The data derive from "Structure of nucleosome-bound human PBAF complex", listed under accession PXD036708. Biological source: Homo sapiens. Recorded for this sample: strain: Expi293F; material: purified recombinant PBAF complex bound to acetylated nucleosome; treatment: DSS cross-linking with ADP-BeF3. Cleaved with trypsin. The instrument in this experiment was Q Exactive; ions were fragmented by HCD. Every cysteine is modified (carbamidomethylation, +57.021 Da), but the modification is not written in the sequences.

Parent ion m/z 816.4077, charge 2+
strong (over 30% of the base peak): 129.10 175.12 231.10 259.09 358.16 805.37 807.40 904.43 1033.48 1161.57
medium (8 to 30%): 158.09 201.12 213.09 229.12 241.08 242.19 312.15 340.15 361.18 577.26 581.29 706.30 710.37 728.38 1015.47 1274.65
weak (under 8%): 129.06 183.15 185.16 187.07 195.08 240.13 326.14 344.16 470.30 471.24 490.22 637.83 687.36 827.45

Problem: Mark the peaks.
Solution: y1 = 175.12, y3 = 361.18, y4 = 490.22, y5 = 577.26, y6 = 706.30, y7 = 805.37, y8 = 904.43, y9 = 1033.48, y10 = 1161.57, y10²⁺ = 581.29, y11 = 1274.65, y11²⁺ = 637.83, y12²⁺ = 687.36, b2 = 259.09, b3 = 358.16, b4 = 471.24, b6 = 728.38, b7 = 827.45, y1-NH3 = 158.09, y3-NH3 = 344.16, y9-H2O = 1015.47, b2-H2O = 241.08, b3-H2O = 340.15, b6-H2O = 710.37, a2 = 231.10, parent-H2O²⁺ = 807.40, internal-EG = 187.07, internal-EV-CO = 201.12, internal-EV = 229.12, internal-LK = 242.19, internal-EVLK = 470.30

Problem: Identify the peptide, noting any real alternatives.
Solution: EEVLKEVVESEGER (confidence 99%)

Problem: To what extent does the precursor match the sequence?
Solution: The calculated m/z comes out at 816.4098, for an error of -2.5 ppm.